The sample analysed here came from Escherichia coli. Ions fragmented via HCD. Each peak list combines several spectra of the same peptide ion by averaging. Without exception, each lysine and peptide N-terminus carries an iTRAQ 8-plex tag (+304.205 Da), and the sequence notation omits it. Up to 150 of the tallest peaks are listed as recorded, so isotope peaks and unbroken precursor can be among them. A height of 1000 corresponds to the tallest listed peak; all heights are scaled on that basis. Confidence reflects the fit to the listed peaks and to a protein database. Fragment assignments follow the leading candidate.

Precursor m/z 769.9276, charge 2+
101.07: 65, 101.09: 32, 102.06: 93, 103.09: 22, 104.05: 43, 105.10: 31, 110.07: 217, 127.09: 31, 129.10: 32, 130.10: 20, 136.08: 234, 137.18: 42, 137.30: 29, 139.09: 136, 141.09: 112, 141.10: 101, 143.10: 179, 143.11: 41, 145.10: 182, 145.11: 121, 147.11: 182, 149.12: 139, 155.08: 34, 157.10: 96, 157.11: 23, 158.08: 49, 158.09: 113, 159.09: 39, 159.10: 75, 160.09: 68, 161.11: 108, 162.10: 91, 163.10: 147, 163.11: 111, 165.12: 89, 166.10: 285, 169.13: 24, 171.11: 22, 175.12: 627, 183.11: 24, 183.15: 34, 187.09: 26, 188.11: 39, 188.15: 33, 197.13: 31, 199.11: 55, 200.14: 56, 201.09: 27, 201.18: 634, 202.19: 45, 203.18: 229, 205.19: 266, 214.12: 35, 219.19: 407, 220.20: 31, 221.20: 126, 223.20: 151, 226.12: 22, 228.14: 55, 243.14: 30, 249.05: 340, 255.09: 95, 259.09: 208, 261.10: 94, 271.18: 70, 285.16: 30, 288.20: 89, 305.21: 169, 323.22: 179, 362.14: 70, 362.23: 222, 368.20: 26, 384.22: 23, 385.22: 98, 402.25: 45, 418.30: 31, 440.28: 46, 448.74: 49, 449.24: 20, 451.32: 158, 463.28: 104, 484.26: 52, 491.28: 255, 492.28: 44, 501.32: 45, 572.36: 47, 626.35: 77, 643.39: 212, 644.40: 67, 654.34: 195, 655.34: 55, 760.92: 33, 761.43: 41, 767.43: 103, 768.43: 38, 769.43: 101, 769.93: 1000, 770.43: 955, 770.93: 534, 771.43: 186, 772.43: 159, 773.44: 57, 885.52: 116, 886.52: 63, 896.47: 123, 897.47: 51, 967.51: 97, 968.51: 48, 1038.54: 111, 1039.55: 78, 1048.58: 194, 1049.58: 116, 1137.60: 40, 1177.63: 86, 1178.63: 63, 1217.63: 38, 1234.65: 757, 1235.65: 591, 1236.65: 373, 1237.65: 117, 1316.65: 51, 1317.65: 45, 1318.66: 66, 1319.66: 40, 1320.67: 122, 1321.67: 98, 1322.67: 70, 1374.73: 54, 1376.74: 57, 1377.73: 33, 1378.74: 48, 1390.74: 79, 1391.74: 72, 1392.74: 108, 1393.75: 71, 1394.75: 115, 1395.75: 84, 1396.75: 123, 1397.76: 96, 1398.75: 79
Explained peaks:
ion	m/z
imm E	102.06
imm Y	136.08
y1-H2O	157.11
y1-NH3	158.09
y1	175.12
y2-NH3	271.18
internal AVN	285.16
y2	288.20
tag ion	305.21
b1	362.23
y3-NH3	385.22
y3	402.25
a2	463.28
b2	491.28
b2 M+1	492.28
y4	501.32
y5	572.36
a3	626.35
y6	643.39
y6 M+1	644.40
b3	654.34
b3 M+1	655.34
precursor-H2O 2+	760.92
precursor-NH3 2+	761.43
b4	767.43
b4 M+1	768.43
precursor 2+	769.93
precursor 2+ M+1	770.43
precursor 2+ M+2	770.93
precursor 2+ M+3	771.43
y8	885.52
y8 M+1	886.52
b5	896.47
b5 M+1	897.47
b6	967.51
b6 M+1	968.51
b7	1038.54
b7 M+1	1039.55
y9	1048.58
y9 M+1	1049.58
b8	1137.60
y10	1177.63
y10 M+1	1178.63
Call: GEYIEAAVNLR
Conf.: confident
Modifications: only the fixed ones; Share of listed intensity explained: 40%; Cleavages seen: 10 of 10; Protein: NADH-quinone oxidoreductase subunit F (nuoF, P31979); Residues: 134-144; Taxon: Escherichia coli